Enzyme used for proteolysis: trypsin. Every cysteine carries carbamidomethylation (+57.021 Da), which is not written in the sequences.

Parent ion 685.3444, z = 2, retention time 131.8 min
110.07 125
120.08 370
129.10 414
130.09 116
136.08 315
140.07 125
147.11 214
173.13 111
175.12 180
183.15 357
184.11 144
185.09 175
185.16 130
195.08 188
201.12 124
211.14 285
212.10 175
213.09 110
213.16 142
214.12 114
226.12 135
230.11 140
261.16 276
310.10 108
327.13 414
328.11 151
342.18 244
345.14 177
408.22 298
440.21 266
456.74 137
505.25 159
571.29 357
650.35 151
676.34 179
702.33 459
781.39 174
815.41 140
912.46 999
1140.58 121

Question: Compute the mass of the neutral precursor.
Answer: Evaluating 2 × (m/z − 1.00728) gives 1368.674 Da.

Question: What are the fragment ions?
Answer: 147.11: y1, 261.16: y2, 408.22: y3, 571.29: y4, 702.33: y5, 815.41: y6, 912.46: y7, 456.74: y7(2+), 1140.58: y9, 230.11: b2, 345.14: b3, 129.10: y1-H2O, 130.09: y1-NH3, 212.10: b2-H2O, 213.09: b2-NH3, 327.13: b3-H2O, 328.11: b3-NH3, 440.21: b4-H2O, 650.35: b6-H2O, 781.39: b7-H2O, 676.34: parent-H2O(2+), 183.15: internal LP-CO, 211.14: internal LP, 342.18: internal PIM, 505.25: internal PIMY, 120.08: immonium F, 136.08: immonium Y

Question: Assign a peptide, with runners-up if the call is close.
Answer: QTDLPIMYFNK
Confidence: 99%

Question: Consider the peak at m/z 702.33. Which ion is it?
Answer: m/z: 702.33 | Ion: y5 | Description: the last 5 residues (MYFNK), charge 1+

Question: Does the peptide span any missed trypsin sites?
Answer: It has none.

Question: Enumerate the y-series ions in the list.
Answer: y1, y2, y3, y4, y5, y6, y7 and y9.